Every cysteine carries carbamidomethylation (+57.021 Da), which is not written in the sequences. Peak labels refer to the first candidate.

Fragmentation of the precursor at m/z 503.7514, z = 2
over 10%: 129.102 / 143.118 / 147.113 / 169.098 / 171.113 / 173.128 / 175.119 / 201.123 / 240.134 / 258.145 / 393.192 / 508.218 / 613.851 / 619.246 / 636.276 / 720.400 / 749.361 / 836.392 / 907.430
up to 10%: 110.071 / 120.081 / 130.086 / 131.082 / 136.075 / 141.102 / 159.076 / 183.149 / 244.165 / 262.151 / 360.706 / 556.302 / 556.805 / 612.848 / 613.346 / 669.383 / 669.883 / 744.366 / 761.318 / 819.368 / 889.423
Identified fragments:
131.082 → internal-AS-CO
143.118 → a2
159.076 → internal-AS
171.113 → b2
173.128 → internal-SL-CO
175.119 → y1
201.123 → internal-SL
240.134 → b3-H2O
258.145 → b3
262.151 → y2
393.192 → y3
508.218 → y4
619.246 → y5-NH3
636.276 → y5
749.361 → y6
819.368 → y7-NH3
836.392 → y7
889.423 → y8-H2O
907.430 → y8
Possible sequences: {"VASLQDMSR": "confident, 99%"}
Calculated mass: 1005.4913 Da | Precursor error: -3.1 ppm | Cleavages seen: 8 of 8 | Source protein: Nesprin-1 (Syne1, Q6ZWR6) | Residues: 8611-8619 | Organism: Mus musculus | Measured neutral mass: 1005.488 Da

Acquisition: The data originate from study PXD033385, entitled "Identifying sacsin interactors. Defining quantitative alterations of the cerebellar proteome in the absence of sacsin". The study covers Homo sapiens and Mus musculus. The digesting enzyme was trypsin. Fragmentation: HCD.